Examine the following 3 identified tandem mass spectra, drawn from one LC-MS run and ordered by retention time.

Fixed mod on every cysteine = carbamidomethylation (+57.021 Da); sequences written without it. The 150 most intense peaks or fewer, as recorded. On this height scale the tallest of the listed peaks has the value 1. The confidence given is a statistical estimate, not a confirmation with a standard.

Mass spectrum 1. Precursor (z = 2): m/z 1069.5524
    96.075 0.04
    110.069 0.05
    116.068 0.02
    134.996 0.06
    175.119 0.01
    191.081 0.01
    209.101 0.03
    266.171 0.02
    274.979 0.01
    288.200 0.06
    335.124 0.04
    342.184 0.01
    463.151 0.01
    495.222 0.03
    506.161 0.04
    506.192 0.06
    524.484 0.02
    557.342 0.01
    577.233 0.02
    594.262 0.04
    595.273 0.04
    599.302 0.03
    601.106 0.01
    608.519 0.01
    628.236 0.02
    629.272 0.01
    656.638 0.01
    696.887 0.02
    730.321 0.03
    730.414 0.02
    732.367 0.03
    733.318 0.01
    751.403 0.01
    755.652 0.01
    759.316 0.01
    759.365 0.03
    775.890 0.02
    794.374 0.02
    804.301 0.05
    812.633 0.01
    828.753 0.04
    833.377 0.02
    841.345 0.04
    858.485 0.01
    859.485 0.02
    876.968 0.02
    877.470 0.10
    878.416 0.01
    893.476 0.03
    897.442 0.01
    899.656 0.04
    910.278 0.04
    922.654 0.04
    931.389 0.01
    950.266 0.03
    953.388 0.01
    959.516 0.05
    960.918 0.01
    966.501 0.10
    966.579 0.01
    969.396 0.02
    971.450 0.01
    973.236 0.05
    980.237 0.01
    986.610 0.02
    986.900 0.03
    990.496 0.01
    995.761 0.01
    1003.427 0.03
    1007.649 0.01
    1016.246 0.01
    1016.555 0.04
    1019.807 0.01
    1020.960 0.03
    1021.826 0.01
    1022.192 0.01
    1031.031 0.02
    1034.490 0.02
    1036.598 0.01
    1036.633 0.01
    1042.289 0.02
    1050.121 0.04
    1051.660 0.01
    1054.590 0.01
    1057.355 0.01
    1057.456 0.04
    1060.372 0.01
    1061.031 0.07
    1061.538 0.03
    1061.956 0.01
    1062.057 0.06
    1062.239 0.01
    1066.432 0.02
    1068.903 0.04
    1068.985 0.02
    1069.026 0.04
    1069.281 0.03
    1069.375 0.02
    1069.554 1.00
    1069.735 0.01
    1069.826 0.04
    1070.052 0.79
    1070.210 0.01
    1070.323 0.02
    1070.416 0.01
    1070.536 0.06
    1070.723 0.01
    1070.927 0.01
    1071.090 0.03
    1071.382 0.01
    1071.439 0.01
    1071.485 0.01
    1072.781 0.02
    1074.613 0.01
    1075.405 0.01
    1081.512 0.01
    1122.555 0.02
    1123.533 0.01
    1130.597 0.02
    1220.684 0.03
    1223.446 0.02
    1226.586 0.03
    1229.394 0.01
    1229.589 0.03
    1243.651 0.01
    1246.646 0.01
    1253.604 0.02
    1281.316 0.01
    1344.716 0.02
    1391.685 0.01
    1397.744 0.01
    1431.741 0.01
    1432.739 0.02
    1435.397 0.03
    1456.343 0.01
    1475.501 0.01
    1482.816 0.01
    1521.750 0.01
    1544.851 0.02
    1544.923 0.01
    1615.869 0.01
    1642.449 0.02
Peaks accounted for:
175.12  y1 +R
288.20  y2 +I
730.41  y7
858.49  y8 +Q
959.52  y9 +T
1016.56  y10 +G
1130.60  y11 +N
1243.65  y12 +L
1344.72  y13 +T
1431.74  y14 +S
1544.85  y15 +L
1615.87  y16 +A
876.97  y17^2 +H
594.26  b6
794.37  b8 +LS
1122.56  b11 +TLN
1521.75  b15
506.19  b5-NH3
577.23  b6-NH3
878.42  b9-NH3
990.50  b10-H2O
1061.03  precursor-NH3^2
110.07  H immonium
1061.54  precursor-NH3^2+i
1432.74  y14+i
Top hit: ANAEHALSTLNGTQLGGQSIR, 0.99

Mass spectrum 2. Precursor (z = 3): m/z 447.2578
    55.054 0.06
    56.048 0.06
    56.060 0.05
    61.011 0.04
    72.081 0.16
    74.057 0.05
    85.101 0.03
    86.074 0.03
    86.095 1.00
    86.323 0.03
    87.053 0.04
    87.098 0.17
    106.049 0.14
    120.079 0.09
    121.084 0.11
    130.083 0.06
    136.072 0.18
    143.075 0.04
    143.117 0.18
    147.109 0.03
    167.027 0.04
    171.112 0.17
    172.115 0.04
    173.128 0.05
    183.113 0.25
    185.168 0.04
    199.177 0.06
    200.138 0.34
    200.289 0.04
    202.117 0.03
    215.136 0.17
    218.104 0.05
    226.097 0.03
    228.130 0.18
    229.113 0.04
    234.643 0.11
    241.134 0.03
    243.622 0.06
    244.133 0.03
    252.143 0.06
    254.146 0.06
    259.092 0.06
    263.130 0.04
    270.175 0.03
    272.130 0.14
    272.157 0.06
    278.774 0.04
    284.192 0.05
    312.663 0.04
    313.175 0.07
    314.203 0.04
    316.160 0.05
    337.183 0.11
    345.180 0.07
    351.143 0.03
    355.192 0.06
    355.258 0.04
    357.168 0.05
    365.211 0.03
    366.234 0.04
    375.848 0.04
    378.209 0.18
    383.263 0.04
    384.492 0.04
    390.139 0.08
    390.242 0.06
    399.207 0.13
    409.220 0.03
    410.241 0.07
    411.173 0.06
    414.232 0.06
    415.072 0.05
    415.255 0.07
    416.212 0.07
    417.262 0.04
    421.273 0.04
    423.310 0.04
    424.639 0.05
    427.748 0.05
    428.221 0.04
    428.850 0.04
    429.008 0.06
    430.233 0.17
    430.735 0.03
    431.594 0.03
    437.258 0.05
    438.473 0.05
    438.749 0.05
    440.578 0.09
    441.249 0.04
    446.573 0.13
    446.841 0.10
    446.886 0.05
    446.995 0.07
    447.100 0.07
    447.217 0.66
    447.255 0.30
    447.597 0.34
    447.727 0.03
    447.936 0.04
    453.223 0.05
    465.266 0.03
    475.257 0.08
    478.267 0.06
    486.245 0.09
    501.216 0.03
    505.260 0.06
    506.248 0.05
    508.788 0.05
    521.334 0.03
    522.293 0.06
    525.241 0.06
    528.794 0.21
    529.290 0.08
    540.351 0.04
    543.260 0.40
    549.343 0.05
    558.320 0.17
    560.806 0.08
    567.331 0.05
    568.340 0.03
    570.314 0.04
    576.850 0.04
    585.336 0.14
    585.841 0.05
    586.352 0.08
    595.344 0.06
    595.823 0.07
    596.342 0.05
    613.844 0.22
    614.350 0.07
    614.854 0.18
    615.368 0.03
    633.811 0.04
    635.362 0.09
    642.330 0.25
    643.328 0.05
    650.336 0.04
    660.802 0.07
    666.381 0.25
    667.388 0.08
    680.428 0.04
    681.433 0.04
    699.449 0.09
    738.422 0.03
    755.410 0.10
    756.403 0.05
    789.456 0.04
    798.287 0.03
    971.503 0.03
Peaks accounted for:
399.21  y3 +SHR
486.25  y4 +S
243.62  y4^2
543.26  y5 +G
272.13  y5^2
642.33  y6 +V
755.41  y7 +L
378.21  y7^2
427.75  y8^2 +V
478.27  y9^2 +T
528.79  y10^2 +T
585.34  y11^2 +L
613.84  y12^2 +G
171.11  b2 +LG
284.19  b3 +L
525.24  y5-H2O
263.13  y5-H2O^2
312.66  y6-H2O^2
680.43  b7-H2O
143.12  a2
441.25  precursor-H2O^3
272.16  GLT internal
314.20  TVL internal
415.26  LTTV internal
72.08  V immonium
86.10  L/I immonium
87.10  L/I immonium+i
172.12  b2+i
529.29  y10^2+i
585.84  y11^2+i
614.35  y12^2+i
643.33  y6+i
Top hit: LGLTTVLVGSSHR, 0.90

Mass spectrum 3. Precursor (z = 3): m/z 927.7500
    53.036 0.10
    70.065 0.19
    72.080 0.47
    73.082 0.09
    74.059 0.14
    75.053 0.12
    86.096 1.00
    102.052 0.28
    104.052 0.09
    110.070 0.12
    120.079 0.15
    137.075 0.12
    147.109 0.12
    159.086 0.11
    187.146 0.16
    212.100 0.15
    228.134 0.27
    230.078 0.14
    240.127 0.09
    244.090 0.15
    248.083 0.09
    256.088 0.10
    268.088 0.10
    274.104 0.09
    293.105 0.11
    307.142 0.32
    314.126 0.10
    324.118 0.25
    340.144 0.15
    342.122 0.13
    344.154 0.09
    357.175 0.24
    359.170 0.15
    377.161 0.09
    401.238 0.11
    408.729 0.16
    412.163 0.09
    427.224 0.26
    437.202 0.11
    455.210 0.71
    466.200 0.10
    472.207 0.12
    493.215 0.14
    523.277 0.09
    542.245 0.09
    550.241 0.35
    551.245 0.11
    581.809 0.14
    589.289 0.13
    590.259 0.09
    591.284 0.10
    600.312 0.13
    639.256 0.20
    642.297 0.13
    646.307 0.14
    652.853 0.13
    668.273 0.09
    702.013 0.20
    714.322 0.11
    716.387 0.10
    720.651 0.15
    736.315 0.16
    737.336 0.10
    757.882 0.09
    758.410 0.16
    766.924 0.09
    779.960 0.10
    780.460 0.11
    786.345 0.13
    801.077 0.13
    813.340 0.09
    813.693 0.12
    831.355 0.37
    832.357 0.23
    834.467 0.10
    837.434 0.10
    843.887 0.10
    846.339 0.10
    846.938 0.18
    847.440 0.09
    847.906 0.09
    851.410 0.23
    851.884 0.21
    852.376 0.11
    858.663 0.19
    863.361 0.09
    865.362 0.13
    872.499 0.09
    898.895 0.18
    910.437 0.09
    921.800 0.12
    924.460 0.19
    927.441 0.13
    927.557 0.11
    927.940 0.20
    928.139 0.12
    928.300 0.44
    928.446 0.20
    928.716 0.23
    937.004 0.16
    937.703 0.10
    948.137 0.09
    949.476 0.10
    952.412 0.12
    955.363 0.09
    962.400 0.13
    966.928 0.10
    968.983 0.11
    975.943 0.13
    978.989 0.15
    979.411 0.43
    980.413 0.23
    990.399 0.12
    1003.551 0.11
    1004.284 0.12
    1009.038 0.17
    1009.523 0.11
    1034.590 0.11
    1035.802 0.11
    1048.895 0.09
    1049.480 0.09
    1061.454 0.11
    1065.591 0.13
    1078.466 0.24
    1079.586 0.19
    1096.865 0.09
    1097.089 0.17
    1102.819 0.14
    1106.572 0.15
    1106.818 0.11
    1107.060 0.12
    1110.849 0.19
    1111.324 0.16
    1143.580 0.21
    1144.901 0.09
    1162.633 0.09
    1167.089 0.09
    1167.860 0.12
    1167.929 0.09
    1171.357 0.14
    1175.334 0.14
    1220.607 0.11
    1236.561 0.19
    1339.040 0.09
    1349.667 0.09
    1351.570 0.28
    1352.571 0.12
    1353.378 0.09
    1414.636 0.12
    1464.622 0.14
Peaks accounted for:
147.11  y1 +K
74.06  y1^2
307.14  y2 +C
493.22  y3 +W
550.24  y4 +G
736.32  y5 +W
865.36  y6 +E
979.41  y7 +N
1078.47  y8 +V
590.26  y9^2 +T
1236.56  y10 +G
1351.57  y11 +D
910.44  y15^2
975.94  y16^2 +M
1049.48  y17^2 +F
342.12  b3 +(pyro)-QTE
455.21  b4 +I
831.36  b7 +DNF
962.40  b8 +M
1061.45  b9 +V
851.88  y14-H2O^2
966.93  y16-H2O^2
324.12  b3-H2O
437.20  b4-H2O
813.34  b7-H2O
274.10  DGT internal
357.18  QLD internal
359.17  MVQ internal
72.08  V immonium
86.10  L/I immonium
104.05  M immonium
120.08  F immonium
73.08  V immonium+i
551.25  y4+i
832.36  b7+i
980.41  y7+i
1352.57  y11+i
Top hit: (pyro)-QTEIDNFMVQQLDGTVNEWGWCK, 0.99

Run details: The specimen is from Morus alba. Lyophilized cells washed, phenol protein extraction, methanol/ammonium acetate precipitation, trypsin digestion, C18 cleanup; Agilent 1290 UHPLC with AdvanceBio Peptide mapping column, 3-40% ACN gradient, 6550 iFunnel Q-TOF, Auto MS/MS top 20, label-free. Sample details: material: suspension culture cells; extract: total protein, phenol extraction, tryptic digest. The digesting enzyme was trypsin. Peptides were fragmented with CID and the spectra were recorded on 6550 iFunnel Q-TOF LC/MS.